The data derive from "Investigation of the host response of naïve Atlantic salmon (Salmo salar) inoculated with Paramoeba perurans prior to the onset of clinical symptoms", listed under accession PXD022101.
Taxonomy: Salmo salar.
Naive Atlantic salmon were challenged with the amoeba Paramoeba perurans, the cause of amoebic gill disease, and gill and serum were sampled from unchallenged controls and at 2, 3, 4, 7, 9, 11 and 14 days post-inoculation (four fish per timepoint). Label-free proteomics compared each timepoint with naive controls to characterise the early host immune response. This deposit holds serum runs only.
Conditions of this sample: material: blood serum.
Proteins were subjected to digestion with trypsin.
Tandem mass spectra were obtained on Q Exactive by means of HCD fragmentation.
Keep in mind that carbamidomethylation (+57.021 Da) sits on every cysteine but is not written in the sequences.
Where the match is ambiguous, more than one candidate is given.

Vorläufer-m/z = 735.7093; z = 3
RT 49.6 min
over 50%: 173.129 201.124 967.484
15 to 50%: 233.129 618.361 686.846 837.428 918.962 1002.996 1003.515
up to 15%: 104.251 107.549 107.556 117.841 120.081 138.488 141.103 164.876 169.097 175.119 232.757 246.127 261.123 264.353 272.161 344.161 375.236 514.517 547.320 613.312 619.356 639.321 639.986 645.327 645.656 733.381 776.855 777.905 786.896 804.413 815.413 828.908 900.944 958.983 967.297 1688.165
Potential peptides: unknown
Precursor neutral mass: 2204.106 Da